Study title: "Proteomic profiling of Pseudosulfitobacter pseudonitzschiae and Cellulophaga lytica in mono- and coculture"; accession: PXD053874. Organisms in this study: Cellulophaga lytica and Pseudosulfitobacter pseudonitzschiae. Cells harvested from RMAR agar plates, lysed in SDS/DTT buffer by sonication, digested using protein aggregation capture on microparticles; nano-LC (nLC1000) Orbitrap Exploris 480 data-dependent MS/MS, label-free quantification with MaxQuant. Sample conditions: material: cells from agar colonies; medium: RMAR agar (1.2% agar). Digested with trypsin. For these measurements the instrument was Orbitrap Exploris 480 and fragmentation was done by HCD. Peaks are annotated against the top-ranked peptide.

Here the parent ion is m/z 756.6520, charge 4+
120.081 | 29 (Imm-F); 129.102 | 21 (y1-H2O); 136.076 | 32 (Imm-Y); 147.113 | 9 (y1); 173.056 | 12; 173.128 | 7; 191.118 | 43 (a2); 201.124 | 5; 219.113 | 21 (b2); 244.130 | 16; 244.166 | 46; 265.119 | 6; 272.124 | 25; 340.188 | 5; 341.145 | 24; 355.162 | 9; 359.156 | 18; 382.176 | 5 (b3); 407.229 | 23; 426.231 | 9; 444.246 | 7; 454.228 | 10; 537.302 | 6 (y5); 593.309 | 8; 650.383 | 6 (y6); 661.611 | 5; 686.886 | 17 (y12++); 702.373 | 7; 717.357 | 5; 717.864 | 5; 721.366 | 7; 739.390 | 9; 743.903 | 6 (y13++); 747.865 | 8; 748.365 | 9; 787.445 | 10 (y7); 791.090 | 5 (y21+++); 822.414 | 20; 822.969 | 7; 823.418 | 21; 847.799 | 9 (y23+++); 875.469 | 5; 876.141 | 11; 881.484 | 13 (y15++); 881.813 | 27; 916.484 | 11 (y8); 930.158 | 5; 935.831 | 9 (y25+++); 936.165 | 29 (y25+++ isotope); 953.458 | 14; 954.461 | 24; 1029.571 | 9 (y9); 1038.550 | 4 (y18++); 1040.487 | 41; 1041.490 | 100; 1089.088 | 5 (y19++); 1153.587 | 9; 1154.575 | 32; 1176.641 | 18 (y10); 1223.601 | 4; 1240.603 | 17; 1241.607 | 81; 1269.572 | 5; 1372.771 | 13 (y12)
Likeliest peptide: AFYTGLGHTNVTFKNPVFLEHLYGGLK
Confidence in the match: 0.99
Mods: none | Molecular formula: C144H211N35O37 | Monoisotopic mass: 3022.5705 Da | Precursor error: +2.8 ppm | Matched intensity: 32% | Backbone bonds with an ion: 16 of 26 | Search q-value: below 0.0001 | Source protein: Crp/FNR family transcriptional regulator (Celly_2570, F0RIP3) | Residues: 209-235 | Organism: Cellulophaga lytica
Probable second peptide in the scan: DGVSLSMTQWYPK (2+), giving b2 173.056, y2 244.166, b3 272.124, b4 359.156, y3 407.229, y4 593.309, y5 721.366, y6 822.414, y7 953.458, y8 1040.487, y10 1240.603